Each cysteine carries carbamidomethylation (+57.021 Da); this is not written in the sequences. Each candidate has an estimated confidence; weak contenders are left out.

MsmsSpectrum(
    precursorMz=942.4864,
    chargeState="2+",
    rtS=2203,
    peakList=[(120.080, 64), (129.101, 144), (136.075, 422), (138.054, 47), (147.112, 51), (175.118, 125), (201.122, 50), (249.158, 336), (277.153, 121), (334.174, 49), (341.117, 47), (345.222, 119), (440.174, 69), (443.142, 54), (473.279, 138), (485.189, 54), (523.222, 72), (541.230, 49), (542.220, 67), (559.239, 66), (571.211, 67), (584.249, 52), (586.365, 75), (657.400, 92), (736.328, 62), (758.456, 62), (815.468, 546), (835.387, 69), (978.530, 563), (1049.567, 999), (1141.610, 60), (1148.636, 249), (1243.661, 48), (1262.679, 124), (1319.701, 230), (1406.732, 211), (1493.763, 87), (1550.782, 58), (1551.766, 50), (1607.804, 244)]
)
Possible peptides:
* YLGGSSGNVAYGTAIQGLR	0.99
PTMs: none; Chemical formula: C82H130N24O27; Theoretical neutral mass: 1882.9537 Da; Matched intensity: 81%; Backbone bonds with an ion: 15 of 18; Neutral mass: 1882.958 Da
Peak labels: {"imm. Y": 136.075, "y1": 175.118, "a2": 249.158, "b2": 277.153, "b3": 334.174, "y3": 345.222, "y4": 473.279, "y5": 586.365, "y6": 657.400, "b8": 736.328, "y8": 815.468, "b9": 835.387, "y9": 978.530, "y10": 1049.567, "y11": 1148.636, "y12": 1262.679, "y13": 1319.701, "y14": 1406.732, "y15": 1493.763, "y16": 1550.782, "y17": 1607.804}

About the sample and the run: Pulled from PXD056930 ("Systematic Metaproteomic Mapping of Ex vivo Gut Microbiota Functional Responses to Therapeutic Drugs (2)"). Conditions of this sample: organism: human gut metagenome; material: feces (ex vivo cultured gut microbiota). enzyme=trypsin. Fragmentation: HCD; instrument: Orbitrap Exploris 480.